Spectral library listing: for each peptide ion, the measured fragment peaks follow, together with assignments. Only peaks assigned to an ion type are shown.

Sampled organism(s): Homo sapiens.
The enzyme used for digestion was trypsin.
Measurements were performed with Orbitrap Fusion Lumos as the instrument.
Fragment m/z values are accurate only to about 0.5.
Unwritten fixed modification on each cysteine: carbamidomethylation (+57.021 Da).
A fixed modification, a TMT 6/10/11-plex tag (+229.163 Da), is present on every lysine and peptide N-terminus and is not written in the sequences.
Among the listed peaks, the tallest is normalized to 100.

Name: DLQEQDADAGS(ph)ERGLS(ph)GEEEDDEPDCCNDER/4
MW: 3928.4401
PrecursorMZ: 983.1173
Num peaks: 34
304.20 6 y2
419.16 3 y3
533.46 100 y4 or y8^2
586.26 6 b3
597.90 7 y9^2
693.46 13 y5
841.93 21 y13^2
843.54 9 b5
853.20 10 y6
854.39 7 y6 M+1
863.28 17 b13^2
947.90 14 b15^2
968.22 9 y7
1018.54 4 y16^2
1047.40 5 y8-H2O
1065.37 52 y8
1066.44 20 y8 M+1
1103.50 3 y18^2
1124.71 19 b18^2
1140.10 4 b19-H3PO4^2
1144.45 5 b8
1181.66 4 y19^2
1204.60 9 b20-H3PO4^2
1215.48 5 b9
1253.40 9 b20^2
1309.42 4 y10
1310.45 4 y10 M+1
1311.08 4 b21^2
1358.25 4 y22^2
1368.78 14 b22^2
1384.40 31 b23-H3PO4^2 or y23-H2O^2
1424.36 9 y11
1433.43 86 b23^2
1451.18 4 y24^2
Assignment confidence: 99%

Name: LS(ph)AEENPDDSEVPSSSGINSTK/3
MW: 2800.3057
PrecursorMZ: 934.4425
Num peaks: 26
376.39 8 y1
477.43 8 y2
564.45 8 y3
604.19 100 y10^2
641.09 12 b9^2
653.46 9 y11^2
678.51 18 y4
679.66 6 y4 M+1
791.64 4 y5
798.70 33 b12^2
839.47 10 b5
848.60 11 y6
849.77 5 y6 M+1
953.53 26 b6
954.61 8 b6 M+1
1109.58 2 y9
1163.46 8 b20^2
1188.67 4 y10-H2O
1206.68 49 y10
1207.80 32 y10 M+1
1280.60 7 b9
1281.59 3 b9 M+1
1305.74 3 y11
1496.56 6 b11
1497.62 5 b11 M+1
1595.63 30 b12
Assignment confidence: 98%

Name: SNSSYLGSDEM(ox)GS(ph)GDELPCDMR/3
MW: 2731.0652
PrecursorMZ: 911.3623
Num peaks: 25
306.18 3 y2
421.20 1 y3
431.28 1 b2
518.39 2 b3
605.37 5 b4
606.34 1 b4 M+1
678.36 100 y5
679.41 25 y5 M+1
740.42 3 a5
750.37 4 b5-H2O
768.44 21 b5
769.53 5 b5 M+1
840.47 3 b14-H2O^2
858.19 9 b15-H3PO4^2
922.72 18 b16-H3PO4^2
962.82 11 b16-H2O^2 or b16-NH3^2
971.86 20 b16^2
1019.38 16 b17-H2O^2 or b17-NH3^2
1025.48 5 b8
1026.63 2 b8 M+1
1028.25 37 b17^2
1076.40 2 b18^2
1269.50 2 b10
1270.55 1 b10 M+1
1416.55 3 b11
Assignment confidence: 99%

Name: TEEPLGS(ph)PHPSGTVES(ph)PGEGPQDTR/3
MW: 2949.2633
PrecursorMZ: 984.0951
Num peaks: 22
460.41 5 b2
580.46 15 b9-H3PO4^2
589.39 14 b3
616.33 4 y5
629.58 17 b9^2
673.46 34 y6
674.59 3 y6 M+1
799.38 14 b5
847.58 16 y16^2
925.30 60 b7-H3PO4
956.42 42 y9
964.81 100 y18^2
1022.52 2 b8-H3PO4
1026.38 5 b18-H3PO4^2
1139.88 18 b19^2
1159.68 10 b9-H3PO4
1160.75 5 b9-H3PO4 M+1
1181.58 4 y22^2
1257.56 7 b9
1280.48 10 b22^2
1289.56 16 b23-H3PO4^2
1338.54 22 b23^2
Assignment confidence: 98%